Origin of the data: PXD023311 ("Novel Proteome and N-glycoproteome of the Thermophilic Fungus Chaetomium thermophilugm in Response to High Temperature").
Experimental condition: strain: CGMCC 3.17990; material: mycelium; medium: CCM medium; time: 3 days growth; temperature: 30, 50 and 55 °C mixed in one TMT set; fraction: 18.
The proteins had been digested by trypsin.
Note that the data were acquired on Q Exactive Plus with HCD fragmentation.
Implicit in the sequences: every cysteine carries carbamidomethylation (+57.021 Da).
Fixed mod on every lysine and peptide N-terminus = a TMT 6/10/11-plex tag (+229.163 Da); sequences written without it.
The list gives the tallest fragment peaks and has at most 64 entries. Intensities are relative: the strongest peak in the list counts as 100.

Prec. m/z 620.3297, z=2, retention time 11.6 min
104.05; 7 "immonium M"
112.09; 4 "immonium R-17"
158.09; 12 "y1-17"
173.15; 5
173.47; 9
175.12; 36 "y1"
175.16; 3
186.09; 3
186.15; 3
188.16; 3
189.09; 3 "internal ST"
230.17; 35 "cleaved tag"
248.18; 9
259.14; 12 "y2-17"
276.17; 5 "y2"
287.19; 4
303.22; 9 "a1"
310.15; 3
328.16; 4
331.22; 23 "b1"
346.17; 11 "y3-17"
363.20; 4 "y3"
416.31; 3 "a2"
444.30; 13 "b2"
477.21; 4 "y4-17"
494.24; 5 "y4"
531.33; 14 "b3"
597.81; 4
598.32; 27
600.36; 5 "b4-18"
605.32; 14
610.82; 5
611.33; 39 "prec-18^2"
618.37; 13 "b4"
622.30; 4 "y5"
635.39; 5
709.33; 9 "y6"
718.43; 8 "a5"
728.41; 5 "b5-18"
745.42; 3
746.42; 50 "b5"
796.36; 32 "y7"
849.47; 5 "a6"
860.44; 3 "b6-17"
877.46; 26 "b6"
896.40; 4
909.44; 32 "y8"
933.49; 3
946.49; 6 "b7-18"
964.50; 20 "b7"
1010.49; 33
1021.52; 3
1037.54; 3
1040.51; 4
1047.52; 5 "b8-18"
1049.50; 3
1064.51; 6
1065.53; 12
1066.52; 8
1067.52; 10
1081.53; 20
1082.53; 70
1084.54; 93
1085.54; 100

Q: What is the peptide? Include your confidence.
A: TLSSQMSTR
How sure: 99%

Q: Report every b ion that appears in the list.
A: b1, b2, b3, b4, b5, b6 and b7.

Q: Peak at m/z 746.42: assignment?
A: That's b5 at m/z 746.42, in other words the first 5 residues (TLSSQ), charge 1+.

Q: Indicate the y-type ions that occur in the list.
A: y1, y2, y3, y4, y5, y6, y7 and y8.

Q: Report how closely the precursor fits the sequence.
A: The theoretical m/z is 620.3319, which gives an error of -3.5 ppm.